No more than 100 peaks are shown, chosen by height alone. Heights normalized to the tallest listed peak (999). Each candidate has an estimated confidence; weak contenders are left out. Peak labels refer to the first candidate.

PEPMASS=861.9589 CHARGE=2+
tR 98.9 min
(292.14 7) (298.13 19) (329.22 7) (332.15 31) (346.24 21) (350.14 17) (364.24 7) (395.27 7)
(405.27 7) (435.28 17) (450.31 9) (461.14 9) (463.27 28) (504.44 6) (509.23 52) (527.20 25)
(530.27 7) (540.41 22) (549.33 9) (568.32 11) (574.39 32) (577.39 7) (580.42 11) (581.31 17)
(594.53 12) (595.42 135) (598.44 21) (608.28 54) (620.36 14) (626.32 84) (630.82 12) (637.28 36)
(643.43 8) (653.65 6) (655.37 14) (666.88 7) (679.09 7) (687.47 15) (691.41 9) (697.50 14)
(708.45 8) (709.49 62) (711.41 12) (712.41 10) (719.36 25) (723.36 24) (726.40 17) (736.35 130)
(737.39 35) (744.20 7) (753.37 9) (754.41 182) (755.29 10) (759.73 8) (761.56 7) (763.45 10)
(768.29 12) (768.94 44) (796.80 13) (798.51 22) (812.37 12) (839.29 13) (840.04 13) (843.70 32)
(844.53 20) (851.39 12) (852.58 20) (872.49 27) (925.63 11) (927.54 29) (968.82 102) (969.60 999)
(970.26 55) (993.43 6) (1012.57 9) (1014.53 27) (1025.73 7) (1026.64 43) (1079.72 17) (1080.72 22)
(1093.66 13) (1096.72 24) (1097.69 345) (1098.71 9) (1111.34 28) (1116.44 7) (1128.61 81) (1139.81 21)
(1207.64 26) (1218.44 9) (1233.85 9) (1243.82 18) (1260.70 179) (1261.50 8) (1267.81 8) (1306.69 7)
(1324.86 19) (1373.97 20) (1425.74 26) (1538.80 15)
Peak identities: 969.60 -> y8 | 1097.69 -> y9 | 754.41 -> b6 | 1260.70 -> y10 | 595.42 -> y5 | 736.35 -> b6-H2O | 626.32 -> b5 | 1128.61 -> b9 | 709.49 -> y6 | 608.28 -> b5-H2O | 768.94 -> y12^2 | 332.15 -> b3-H2O | 463.27 -> b4 | 1014.53 -> b8 | 872.49 -> y7 | 1207.64 -> b10-H2O | 1425.74 -> b12 | 1080.72 -> y9-NH3 | 540.41 -> y9-H2O^2 | 598.44 -> a5 | 755.29 -> b6 13C | 1098.71 -> y9 13C
Top hit: VSYLYQPYNPSILR(+10.01) (firm)
Elemental formula: C75[13C]6H121N15[15N]4O22; Matched intensity: 66%; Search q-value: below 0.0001; Precursor neutral mass: 1721.903 Da; Residues whose order the peaks leave open: V1-S2, Y3-L4, P10-I12, L13-R14

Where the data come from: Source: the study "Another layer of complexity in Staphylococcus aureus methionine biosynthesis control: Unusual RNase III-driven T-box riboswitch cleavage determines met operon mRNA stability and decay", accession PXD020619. The sample was taken from Staphylococcus aureus subsp. aureus str. Newman. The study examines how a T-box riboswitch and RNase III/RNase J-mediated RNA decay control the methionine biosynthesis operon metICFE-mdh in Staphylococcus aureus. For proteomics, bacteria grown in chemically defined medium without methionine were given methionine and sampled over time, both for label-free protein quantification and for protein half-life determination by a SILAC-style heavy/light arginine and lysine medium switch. For digestion, trypsin was used. Method used for fragmentation: CID. Fragments were measured at unit resolution, so match them within 0.5 m/z.